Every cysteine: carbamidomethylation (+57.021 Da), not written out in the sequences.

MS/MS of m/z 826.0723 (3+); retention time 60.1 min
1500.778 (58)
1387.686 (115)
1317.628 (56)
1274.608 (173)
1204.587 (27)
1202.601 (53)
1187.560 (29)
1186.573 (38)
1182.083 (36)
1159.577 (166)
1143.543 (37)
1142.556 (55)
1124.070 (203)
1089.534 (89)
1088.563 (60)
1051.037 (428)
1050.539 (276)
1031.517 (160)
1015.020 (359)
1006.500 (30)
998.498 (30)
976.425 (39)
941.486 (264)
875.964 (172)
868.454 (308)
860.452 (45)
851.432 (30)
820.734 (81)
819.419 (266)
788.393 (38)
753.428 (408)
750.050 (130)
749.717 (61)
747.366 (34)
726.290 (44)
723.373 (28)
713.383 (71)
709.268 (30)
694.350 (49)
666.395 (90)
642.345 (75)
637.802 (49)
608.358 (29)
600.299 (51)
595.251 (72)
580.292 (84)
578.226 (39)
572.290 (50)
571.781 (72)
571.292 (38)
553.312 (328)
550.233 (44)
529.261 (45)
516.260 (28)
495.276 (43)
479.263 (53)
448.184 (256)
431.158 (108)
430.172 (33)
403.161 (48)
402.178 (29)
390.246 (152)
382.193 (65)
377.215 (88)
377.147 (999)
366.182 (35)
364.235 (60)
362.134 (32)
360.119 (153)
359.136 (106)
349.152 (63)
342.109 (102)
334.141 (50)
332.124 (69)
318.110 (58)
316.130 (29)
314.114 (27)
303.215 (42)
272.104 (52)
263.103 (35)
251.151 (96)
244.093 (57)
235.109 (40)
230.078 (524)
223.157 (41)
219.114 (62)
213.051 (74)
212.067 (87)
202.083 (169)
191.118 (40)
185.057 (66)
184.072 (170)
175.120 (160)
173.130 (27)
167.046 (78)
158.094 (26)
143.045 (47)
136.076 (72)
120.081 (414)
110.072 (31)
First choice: NDFAFMLHLIDQYDSLYSKR
Chance of being right: 0.99
Runners-up: -
Mods: none | Molecular formula: C113H166N28O33S | Intensity explained: 85% | Bonds covered: 18 of 19 | Source protein: Volume-regulated anion channel subunit LRRC8E (LRRC8E, Q6NSJ5) | Position in protein: 361-380 | Observed mass: 2475.195 Da | Order not fixed by the main ion series: N1-D2
Fragment ions: 175.120 y1 | 303.215 y2 | 390.246 y3 | 553.312 y4 | 666.395 y5 | 753.428 y6 | 377.215 y6++ | 868.454 y7 | 1031.517 y8 | 516.260 y8++ | 1159.577 y9 | 580.292 y9++ | 1274.608 y10 | 637.802 y10++ | 1387.686 y11 | 694.350 y11++ | 1500.778 y12 | 819.419 y13++ | 875.964 y14++ | 941.486 y15++ | 1015.020 y16++ | 1050.539 y17++ | 1124.070 y18++ | 749.717 y18+++ | 230.078 b2 | 377.147 b3 | 448.184 b4 | 595.251 b5 | 726.290 b6 | 976.425 b8 | 1089.534 b9 | 1202.601 b10 | 1317.628 b11 | 158.094 y1-NH3 | 851.432 y7-NH3 | 1142.556 y9-NH3 | 571.292 y9-H2O++ | 571.781 y9-NH3++ | 1006.500 y16-NH3++ | 212.067 b2-H2O | 213.051 b2-NH3 | 359.136 b3-H2O | 360.119 b3-NH3 | 430.172 b4-H2O | 431.158 b4-NH3 | 578.226 b5-NH3 | 709.268 b6-NH3 | 202.083 a2 | 349.152 a3 | 191.118 int. FA-CO | 219.114 int. FA | 223.157 int. LH-CO | 235.109 int. DF-CO | 244.093 int. DQ | 251.151 int. LH | 263.103 int. DF | 334.141 int. DFA | 364.235 int. LHL | 366.182 int. FAF | 382.193 int. MLH | 479.263 int. HLID | 495.276 int. MLHL | 529.261 int. FMLH | 110.072 imm H | 120.081 imm F | 136.076 imm Y | 750.050 y18+++ isotope | 1051.037 y17++ isotope

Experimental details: Taxon: Homo sapiens. Proteolysis was carried out with trypsin. Fragmented by HCD.